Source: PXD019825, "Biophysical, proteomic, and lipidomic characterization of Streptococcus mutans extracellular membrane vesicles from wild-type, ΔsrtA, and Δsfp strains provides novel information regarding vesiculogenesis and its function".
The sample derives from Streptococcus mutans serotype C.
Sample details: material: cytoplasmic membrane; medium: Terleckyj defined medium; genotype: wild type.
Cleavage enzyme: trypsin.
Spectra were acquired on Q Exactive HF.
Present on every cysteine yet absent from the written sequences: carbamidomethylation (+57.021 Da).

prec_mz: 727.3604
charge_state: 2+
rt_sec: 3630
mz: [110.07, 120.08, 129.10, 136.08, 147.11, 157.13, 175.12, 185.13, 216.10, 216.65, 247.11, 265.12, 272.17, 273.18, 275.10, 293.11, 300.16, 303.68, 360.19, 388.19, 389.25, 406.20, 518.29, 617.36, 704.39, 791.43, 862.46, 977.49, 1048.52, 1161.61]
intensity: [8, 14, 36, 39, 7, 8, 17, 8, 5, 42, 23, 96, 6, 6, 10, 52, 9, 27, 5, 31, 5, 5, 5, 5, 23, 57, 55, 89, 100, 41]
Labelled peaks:
ion	m/z
imm. Y	136.08
LA-CO internal	157.13
y1	175.12
LA internal	185.13
a2	265.12
b2-H2O	275.10
b2	293.11
LAD internal	300.16
b3-H2O	388.19
y3	389.25
b3	406.20
y4	518.29
y5	617.36
y6	704.39
y7	791.43
y8	862.46
y9	977.49
y10	1048.52
y11	1161.61
Best hit: EYLADASSVELTR
How sure: very high, 99%
Calculated mass: 1452.7096 Da | Share of listed intensity explained: 79% | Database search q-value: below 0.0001 | Protein match: Protease HtpX homolog (htpX, Q93D93) | Protein's organism: Streptococcus mutans | Order taken from the database: E1-Y2, L11-T12